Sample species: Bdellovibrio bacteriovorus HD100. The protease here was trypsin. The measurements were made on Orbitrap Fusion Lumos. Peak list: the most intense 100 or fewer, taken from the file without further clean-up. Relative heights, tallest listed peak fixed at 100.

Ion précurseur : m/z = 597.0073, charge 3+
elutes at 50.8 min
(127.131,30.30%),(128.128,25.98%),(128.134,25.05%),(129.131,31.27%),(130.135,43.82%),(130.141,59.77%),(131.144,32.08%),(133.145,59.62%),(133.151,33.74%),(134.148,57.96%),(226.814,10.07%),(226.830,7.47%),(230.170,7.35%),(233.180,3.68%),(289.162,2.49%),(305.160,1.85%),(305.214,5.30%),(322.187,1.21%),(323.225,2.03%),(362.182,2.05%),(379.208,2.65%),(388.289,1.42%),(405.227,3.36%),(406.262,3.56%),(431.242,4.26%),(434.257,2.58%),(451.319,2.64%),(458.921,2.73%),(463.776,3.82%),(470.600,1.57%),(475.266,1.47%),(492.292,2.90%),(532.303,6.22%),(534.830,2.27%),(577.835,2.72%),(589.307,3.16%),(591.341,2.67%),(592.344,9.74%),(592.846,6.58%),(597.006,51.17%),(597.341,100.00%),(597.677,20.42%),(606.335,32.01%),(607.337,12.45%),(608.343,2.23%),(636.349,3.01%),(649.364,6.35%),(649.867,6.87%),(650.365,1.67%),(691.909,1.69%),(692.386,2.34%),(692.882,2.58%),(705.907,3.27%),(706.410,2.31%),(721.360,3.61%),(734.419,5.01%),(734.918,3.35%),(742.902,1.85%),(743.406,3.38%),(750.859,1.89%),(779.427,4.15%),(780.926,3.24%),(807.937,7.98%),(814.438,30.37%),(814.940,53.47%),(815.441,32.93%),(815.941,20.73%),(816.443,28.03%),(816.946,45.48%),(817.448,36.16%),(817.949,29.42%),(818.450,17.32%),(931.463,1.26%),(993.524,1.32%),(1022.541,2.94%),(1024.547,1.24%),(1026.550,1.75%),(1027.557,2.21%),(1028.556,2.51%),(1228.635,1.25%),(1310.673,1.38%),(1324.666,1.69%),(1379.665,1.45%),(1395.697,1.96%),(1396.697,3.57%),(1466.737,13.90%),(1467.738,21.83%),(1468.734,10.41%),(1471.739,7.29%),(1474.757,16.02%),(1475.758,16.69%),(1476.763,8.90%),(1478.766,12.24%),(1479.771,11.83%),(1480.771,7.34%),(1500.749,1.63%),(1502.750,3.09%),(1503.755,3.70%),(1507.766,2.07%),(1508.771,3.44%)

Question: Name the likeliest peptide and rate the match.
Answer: (tmtpro)-TTEK(tmtpro)DNLGFR (almost certain, 99%)

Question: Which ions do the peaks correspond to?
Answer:
322.19 → y2
379.21 → y3
492.29 → y4
606.34 → y5
721.36 → y6
692.39 → y9++
406.26 → b1
636.35 → b3
534.83 → b4++
592.34 → b5++
649.36 → b6++
705.91 → b7++
734.42 → b8++
305.16 → y2-NH3
362.18 → y3-NH3
475.27 → y4-NH3
589.31 → y5-NH3
597.01 → parent+++
305.21 → whole tag
127.13 → tag reporter
128.13 → tag reporter
128.13 → tag reporter
129.13 → tag reporter
130.14 → tag reporter
130.14 → tag reporter
131.14 → tag reporter
133.15 → tag reporter
133.15 → tag reporter
134.15 → tag reporter
592.85 → b5++ M+1
597.34 → parent+++ M+1
597.68 → parent+++ M+2
607.34 → y5 M+1
608.34 → y5 M+2
649.87 → b6++ M+1
650.37 → b6++ M+2
692.88 → y9++ M+1
706.41 → b7++ M+1
734.92 → b8++ M+1

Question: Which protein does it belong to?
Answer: Putative lipoprotein (Bd2031, Q6MLH9), residues 46 to 55.